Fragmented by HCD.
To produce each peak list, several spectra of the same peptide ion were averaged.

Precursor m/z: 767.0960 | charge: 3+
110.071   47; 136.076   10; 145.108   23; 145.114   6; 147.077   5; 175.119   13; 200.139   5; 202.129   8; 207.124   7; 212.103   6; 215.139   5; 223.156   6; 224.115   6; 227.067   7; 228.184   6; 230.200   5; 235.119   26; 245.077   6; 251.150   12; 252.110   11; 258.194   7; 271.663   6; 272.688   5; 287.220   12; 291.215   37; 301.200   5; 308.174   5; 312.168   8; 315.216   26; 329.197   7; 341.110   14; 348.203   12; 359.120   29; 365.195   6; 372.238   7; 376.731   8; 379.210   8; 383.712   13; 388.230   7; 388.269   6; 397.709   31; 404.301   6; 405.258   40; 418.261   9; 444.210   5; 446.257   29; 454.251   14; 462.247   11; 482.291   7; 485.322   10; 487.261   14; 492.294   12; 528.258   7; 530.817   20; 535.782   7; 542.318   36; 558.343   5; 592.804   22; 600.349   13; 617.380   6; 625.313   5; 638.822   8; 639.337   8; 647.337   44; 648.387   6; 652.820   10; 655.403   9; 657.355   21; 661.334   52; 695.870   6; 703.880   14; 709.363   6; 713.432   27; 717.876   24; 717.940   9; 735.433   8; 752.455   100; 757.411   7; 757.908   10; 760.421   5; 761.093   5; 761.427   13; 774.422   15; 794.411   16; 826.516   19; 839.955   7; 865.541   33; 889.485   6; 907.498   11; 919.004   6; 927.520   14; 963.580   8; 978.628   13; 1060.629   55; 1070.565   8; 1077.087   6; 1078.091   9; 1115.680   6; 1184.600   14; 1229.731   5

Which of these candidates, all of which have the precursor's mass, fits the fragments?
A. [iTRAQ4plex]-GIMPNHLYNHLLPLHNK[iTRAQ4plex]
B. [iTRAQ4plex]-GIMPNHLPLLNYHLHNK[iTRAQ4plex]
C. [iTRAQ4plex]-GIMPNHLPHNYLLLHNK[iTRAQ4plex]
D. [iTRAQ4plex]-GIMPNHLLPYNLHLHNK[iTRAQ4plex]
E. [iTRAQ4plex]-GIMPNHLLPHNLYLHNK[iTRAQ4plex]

A, namely [iTRAQ4plex]-GIMPNHLYNHLLPLHNK[iTRAQ4plex].

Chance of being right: 99%
Explained peaks: y(1) at 291.215 | y(2) at 405.258 | y(3) at 542.318 | y(3)++ at 271.663 | y(4) at 655.403 | y(5) at 752.455 | y(5)++ at 376.731 | y(6) at 865.541 | y(7) at 978.628 | y(8) at 1115.680 | y(8)++ at 558.343 | y(9) at 1229.731 | y(14)++ at 927.520 | b(1) at 202.129 | b(2) at 315.216 | b(3) at 446.257 | b(5) at 657.355 | b(6) at 794.411 | b(6)++ at 397.709 | b(7) at 907.498 | b(7)++ at 454.251 | b(8) at 1070.565 | b(8)++ at 535.782 | b(9) at 1184.600 | b(9)++ at 592.804 | b(10)++ at 661.334 | b(11)++ at 717.876 | b(12)++ at 774.422 | y(2)-NH3 at 388.230 | y(5)-NH3 at 735.433 | y(14)-NH3++ at 919.004 | b(5)-H2O at 639.337 | b(7)-H2O at 889.485 | b(10)-NH3++ at 652.820 | b(11)-NH3++ at 709.363 | a(2) at 287.220 | a(3) at 418.261 | p-H2O+++ at 761.093 | p-NH3+++ at 761.427 | PN internal at 212.103 | HL-CO internal at 223.156 | NH-CO internal at 224.115 | HL internal at 251.150 | NH internal at 252.110 | PLH internal at 348.203 | NHL internal at 365.195 | PNHL internal at 462.247 | NHLY internal at 528.258 | PNHLY internal at 625.313 | immonium H at 110.071 | immonium Y at 136.076 | cleaved tag at 145.108